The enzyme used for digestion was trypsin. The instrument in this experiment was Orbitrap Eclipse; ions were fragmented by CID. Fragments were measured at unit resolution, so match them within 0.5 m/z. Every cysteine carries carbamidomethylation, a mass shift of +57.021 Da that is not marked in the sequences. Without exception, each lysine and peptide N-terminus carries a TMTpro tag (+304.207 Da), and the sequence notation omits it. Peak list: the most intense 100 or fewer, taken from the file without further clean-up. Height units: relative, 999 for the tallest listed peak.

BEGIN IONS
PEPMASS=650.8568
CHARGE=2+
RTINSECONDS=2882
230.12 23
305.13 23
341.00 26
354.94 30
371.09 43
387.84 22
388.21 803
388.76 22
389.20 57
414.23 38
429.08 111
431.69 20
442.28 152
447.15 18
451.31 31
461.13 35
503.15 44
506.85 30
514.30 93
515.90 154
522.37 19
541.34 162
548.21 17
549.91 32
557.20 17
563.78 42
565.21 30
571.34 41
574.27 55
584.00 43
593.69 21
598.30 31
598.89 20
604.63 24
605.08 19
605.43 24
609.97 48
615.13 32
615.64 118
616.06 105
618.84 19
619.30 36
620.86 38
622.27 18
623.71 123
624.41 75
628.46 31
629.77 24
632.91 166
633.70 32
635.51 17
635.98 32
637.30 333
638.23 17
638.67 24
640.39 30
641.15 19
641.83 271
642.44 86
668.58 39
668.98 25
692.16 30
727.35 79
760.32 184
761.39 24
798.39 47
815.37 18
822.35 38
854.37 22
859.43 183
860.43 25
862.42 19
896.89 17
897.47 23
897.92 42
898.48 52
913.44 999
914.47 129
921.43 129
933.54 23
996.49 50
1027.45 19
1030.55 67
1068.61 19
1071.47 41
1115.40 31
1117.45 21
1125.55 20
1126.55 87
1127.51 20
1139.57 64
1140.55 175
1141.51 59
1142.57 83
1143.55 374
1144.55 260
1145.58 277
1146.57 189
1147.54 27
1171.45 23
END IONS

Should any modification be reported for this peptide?
No, none to report.

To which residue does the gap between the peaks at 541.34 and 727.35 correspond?
The gap equals 186.01 and corresponds to tryptophan (W), which has a residue mass of 186.08.

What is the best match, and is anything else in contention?
#1 HVWADGGVR, 99%

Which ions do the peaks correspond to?
388.21 = y4, 414.23 = a1, 442.28 = b1, 503.15 = y5, 514.30 = b7^2, 541.34 = b2, 574.27 = y6, 641.83 = precursor-18^2, 727.35 = b3, 760.32 = y7, 761.39 = y7 M+1, 798.39 = b4, 859.43 = y8, 860.43 = y8 M+1, 913.44 = b5, 914.47 = b5 M+1, 1126.55 = b8, 1127.51 = b8 M+1

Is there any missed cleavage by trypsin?
No missed sites.